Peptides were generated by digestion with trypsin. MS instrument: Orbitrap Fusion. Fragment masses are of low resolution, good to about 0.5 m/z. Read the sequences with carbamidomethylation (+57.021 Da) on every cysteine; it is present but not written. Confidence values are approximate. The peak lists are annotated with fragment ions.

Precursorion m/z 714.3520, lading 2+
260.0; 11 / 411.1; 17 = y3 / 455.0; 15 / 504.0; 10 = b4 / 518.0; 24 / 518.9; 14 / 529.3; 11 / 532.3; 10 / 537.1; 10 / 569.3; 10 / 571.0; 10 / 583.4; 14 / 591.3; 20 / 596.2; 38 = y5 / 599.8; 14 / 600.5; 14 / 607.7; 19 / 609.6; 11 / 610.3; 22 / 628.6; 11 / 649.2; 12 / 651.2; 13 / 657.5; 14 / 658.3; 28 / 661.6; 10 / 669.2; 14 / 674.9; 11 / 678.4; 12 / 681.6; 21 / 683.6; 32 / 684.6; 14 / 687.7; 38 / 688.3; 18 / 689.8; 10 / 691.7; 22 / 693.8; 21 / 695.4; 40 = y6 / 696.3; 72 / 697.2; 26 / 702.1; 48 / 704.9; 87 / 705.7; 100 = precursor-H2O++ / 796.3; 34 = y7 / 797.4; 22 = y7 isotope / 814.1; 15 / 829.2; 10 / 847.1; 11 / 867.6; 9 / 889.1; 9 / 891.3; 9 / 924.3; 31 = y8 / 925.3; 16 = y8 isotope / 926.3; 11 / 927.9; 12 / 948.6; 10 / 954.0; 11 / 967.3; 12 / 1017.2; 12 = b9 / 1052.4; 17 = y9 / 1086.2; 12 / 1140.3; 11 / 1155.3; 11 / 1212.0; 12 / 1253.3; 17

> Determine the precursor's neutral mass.
1426.689 Da, the result of (m/z minus 1.00728) times 2.

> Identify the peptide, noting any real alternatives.
[+42.0106]-ADFQQTVNAHVR - almost certain

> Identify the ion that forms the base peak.
At m/z 705.7: precursor-H2O++, corresponding to the whole peptide after loss of water.